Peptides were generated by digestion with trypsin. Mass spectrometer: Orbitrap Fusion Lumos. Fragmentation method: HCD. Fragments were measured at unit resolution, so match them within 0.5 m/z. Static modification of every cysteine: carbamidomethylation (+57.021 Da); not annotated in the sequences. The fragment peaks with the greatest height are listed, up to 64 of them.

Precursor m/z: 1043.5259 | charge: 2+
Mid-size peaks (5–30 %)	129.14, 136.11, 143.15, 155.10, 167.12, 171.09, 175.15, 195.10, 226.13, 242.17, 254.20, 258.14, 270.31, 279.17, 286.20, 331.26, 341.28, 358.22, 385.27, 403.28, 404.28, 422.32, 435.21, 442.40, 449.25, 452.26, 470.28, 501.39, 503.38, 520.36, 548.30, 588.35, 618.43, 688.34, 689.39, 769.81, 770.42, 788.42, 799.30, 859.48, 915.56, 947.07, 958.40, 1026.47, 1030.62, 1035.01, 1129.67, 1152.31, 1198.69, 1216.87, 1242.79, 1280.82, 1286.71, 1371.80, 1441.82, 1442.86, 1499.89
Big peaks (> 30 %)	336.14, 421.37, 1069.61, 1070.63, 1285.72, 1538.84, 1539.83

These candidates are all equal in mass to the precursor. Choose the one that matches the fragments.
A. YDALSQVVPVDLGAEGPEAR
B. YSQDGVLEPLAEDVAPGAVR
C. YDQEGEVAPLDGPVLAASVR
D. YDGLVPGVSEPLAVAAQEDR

D. A count of matched b and y ions gives 2 for A, 1 for B, 4 for C and 15 for D.

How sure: 99%
Peak annotations: 1069.61 -> y10 | 1538.84 -> y15 | 336.14 -> b3 | 1285.72 -> y12 | 1070.63 -> y10+i | 449.25 -> b4 | 1286.71 -> y12+i | 689.39 -> y6 | 788.42 -> y7 | 520.36 -> a5 | 175.15 -> y1 | 279.17 -> b2 | 1198.69 -> y11 | 618.43 -> y5 | 859.48 -> y8 | 1441.82 -> y14 | 548.30 -> b5